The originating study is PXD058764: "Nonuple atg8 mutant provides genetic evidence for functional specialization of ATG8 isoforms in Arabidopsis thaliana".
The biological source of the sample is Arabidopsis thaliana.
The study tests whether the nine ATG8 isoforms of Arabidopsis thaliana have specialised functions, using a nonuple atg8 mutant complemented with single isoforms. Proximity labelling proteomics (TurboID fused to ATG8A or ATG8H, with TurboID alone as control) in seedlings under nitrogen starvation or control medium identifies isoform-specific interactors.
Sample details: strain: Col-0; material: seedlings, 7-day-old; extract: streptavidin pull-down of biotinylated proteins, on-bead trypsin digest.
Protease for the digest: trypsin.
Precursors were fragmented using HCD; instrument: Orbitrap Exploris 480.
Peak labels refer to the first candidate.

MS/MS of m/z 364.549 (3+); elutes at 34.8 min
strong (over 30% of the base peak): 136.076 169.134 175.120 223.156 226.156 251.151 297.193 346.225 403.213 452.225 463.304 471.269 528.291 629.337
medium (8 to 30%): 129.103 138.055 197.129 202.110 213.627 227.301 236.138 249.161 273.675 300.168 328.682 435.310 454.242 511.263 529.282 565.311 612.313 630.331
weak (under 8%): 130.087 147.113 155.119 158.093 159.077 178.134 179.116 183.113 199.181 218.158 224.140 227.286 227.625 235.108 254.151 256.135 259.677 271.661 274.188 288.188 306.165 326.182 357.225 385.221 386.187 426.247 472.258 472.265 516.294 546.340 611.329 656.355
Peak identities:
  175.120 y1
  274.188 y2
  357.225 y3
  179.116 y3^2
  471.269 y4
  236.138 y4^2
  528.291 y5
  629.337 y6
  251.151 b2
  463.304 b4
  158.093 y1-17
  454.242 y4-17
  227.625 y4-17^2
  511.263 y5-17
  256.135 y5-17^2
  611.329 y6-18
  612.313 y6-17
  306.165 y6-18^2
  346.225 b3-18
  546.340 b5-18
  273.675 b5-18^2
  223.156 a2
  435.310 a4
  155.119 internal-T(-18.01)V-28
  159.077 internal-TG
  183.113 internal-T(-18.01)V
Interpretation: HILVTGNT(-18.01)VR
Certainty: fairly confident
Calculated mass: 1090.6247 Da
Matched intensity: 51%